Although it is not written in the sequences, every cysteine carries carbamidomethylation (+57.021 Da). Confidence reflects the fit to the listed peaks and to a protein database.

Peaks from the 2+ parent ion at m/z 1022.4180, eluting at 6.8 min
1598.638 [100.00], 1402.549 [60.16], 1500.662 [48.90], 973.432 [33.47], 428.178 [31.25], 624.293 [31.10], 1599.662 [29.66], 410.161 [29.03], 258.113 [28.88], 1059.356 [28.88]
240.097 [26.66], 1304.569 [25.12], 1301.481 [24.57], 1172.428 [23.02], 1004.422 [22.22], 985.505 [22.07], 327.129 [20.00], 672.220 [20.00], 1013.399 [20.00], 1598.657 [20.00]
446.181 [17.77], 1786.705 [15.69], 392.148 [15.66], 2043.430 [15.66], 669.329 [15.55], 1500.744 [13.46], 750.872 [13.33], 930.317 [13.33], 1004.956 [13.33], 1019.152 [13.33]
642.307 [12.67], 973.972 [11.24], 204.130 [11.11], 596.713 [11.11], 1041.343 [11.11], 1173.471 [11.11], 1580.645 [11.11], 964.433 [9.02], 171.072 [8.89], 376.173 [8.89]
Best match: EQSTPVTELEEES[Phospho]EGDGK - high
Modifications: phosphorylation on S13
Molecular formula: C79H127N20O41P
Share of listed intensity explained: 67%
Bond coverage: 8 of 17
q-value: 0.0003
Residues the ladder does not order: E1-Q2, S3-T4, P5-V6, S13-K18
Explained peaks:
  1598.64 y14
  1402.55 y12
  1500.66 y14-H3PO4
  973.43 precursor-H3PO4 2+
  428.18 b4-H2O
  624.29 b6-H2O
  258.11 b2
  1059.36 y9
  240.10 b2-H2O
  1304.57 y12-H3PO4
  1301.48 y11
  1172.43 y10
  327.13 b3-H2O
  672.22 y6
  1013.40 precursor-H2O 2+
  446.18 b4
  1786.71 y16
  930.32 y8
  642.31 b6
  1041.34 y9-H2O
  1580.65 y14-H2O

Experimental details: Protease for the digest: trypsin. Mass spectrometer used: TripleTOF 5600.